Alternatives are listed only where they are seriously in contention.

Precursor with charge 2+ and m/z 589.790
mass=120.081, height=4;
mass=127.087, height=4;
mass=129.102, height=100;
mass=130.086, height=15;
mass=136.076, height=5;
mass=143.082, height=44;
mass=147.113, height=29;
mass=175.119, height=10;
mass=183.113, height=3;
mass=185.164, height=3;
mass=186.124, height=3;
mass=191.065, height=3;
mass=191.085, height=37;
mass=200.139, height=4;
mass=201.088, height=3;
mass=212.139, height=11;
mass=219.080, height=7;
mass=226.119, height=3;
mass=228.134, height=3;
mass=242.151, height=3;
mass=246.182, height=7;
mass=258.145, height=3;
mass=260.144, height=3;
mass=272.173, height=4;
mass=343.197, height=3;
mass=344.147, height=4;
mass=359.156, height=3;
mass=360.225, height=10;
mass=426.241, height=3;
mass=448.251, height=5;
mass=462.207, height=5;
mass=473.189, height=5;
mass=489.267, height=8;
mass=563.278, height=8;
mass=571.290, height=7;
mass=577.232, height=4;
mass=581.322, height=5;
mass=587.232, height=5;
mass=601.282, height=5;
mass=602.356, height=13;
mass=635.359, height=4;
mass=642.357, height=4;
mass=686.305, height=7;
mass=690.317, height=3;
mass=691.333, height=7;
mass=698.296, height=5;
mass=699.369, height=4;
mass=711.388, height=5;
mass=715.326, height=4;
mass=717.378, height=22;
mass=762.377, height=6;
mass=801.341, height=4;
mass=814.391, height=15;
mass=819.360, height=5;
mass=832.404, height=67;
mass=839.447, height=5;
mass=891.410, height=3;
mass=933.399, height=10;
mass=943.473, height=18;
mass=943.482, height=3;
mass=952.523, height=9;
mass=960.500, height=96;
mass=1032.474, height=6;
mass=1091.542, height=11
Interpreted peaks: y1-H2O = 129.10; y1-NH3 = 130.09; y1 = 147.11; a2 = 191.09; b2 = 219.08; y2 = 246.18; int. MK = 260.14; y3-NH3 = 343.20; int. DDL = 344.15; int. KDD = 359.16; y3 = 360.23; b4 = 462.21; int. DDLE = 473.19; y4 = 489.27; b5 = 577.23; y5 = 602.36; b6 = 690.32; y6-H2O = 699.37; y6 = 717.38; b7-H2O = 801.34; y7-H2O = 814.39; b7 = 819.36; y7 = 832.40; b8 = 933.40; y8-NH3 = 943.47; y8 = 960.50; b9 = 1032.47; y9 = 1091.54
Peptide matches:
  SMKDDLENVK (confidence 0.99)
Intensity explained: 71%
Cleavages seen: 9 of 9
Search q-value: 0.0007

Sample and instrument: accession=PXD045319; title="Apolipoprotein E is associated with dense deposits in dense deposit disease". Organism(s): Homo sapiens. Conditions of this sample: material: laser-microdissected glomeruli (FFPE kidney biopsy). Proteolysis was carried out with trypsin.